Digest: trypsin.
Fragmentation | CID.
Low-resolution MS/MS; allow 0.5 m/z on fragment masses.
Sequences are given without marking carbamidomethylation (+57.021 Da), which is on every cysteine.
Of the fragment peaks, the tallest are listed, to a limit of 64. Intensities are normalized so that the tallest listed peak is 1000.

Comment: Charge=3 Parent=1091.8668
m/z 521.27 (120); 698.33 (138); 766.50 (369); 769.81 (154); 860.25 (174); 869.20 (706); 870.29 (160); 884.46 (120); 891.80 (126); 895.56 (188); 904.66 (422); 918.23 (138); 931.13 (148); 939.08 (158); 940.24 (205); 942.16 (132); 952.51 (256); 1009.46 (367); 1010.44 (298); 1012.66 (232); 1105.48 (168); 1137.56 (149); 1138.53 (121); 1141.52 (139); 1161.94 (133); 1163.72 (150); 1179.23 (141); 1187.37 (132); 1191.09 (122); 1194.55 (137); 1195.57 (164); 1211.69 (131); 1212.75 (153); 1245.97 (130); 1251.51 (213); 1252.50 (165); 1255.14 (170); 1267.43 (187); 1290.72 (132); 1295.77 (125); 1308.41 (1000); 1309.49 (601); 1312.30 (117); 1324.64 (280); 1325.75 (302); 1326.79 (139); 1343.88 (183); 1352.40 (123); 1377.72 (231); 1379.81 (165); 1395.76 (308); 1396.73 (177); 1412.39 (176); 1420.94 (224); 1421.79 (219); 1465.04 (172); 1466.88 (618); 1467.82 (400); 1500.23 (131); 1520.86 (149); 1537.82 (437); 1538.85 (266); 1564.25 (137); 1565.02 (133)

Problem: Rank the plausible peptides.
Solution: VETLQAQLQEALAAAQAASAGGGAGGGEGGMSSAEK
Confidence: near certain, 99%

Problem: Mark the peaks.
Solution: 1308.41 [y16] | 869.20 [y21^2] | 1466.88 [b14] | 1309.49 [y16 13C] | 1537.82 [b15 or y19] | 904.66 [y22^2 or b18^2] | 1467.82 [b14 13C] | 766.50 [y8] | 1009.46 [y11] | 1395.76 [b13] | 1010.44 [y11 13C] | 1324.64 [b12] | 952.51 [y10] | 1420.94 [b32^2] | 1251.51 [y15] | 940.24 [y23^2] | 1396.73 [b13 13C] | 1379.81 [y17] | 1252.50 [y15 13C] | 939.08 [b19-18^2] | 769.81 [y19^2 or b15^2] | 1520.86 [b15-17] | 1137.56 [y13] | 1194.55 [y14] | 1564.25 [b35^2] | 1161.94 [b26^2] | 1211.69 [b11] | 1352.40 [y31^2] | 1138.53 [y13 13C] | 521.27 [y5]